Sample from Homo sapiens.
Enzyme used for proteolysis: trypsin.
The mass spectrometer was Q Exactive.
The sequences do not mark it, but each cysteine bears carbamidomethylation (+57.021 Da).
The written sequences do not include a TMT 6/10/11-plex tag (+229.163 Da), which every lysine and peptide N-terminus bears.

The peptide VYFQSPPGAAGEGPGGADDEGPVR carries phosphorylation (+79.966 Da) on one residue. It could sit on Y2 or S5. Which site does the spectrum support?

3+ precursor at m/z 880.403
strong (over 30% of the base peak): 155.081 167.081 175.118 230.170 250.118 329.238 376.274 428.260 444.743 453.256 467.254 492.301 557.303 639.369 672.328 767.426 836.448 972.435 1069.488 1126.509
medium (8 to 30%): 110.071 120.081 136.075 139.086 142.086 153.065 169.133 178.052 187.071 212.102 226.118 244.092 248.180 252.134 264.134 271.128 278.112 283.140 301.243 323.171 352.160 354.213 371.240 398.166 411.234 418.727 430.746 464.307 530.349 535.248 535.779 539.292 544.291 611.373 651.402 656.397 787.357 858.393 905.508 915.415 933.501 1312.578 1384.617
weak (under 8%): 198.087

The position is S5, as in VYFQS(+79.97)PPGAAGEGPGGADDEGPVR. Placement on S5 fits b2 at 492.301, b3 at 639.369 and b4 at 767.426; placement on Y2 does not.

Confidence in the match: very high, 99%
Fragment ions: {"639.369": "b3", "492.301": "b2", "230.170": "intact tag", "428.260": "y4", "557.303": "y5", "836.448": "b5-H3PO4", "329.238": "b1", "767.426": "b4", "972.435": "y10", "672.328": "y6", "1126.509": "y12", "175.118": "y1", "1069.488": "y11", "155.081": "internal-PG", "915.415": "y9", "301.243": "a1", "611.373": "a3", "120.081": "imm. F", "212.102": "internal-GPG", "787.357": "y7", "187.071": "internal-GE", "411.234": "y4-NH3", "858.393": "y8", "933.501": "b6-H3PO4", "252.134": "internal-PPG", "1312.578": "y14", "226.118": "internal-PGA", "464.307": "a2", "535.248": "y11++", "354.213": "y3-NH3", "136.075": "imm. Y", "323.171": "internal-PPGA", "398.166": "internal-PGGAD", "283.140": "internal-PGGA", "539.292": "y5-H2O", "244.092": "internal-GEG", "371.240": "y3"}